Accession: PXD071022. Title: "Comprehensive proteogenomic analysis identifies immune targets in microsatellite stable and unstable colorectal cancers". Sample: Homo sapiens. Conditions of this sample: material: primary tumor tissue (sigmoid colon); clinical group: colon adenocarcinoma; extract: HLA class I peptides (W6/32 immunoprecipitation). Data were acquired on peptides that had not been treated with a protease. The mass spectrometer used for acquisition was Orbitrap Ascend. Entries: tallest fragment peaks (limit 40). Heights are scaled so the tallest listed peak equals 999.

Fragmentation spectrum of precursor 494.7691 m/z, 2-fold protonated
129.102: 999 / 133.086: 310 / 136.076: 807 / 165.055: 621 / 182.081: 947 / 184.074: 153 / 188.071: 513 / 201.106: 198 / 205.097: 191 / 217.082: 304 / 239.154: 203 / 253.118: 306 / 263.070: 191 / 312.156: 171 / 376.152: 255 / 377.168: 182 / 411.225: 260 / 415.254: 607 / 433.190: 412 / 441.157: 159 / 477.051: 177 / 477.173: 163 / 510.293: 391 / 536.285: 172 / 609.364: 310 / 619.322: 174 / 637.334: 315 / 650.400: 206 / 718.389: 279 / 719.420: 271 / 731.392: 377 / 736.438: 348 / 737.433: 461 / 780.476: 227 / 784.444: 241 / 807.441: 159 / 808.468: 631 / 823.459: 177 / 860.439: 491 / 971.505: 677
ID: KEGIKPMW [probable, 90%]
Theoretical neutral mass: 987.5212 Da | Intensity explained: 14% | Bonds covered: 4 of 7 | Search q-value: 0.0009 | Source protein: Eukaryotic translation initiation factor 4E type 2 (EIF4E2, O60573) | Residues: 117-124 | Taxon: Homo sapiens | Residues whose order the peaks leave open: G3-K5, P6-M7
Ions assigned:
- 860.439: y7
- 433.190: y3
- 731.392: y6
- 411.225: b4-NH3
- 784.444: b7
- 205.097: y1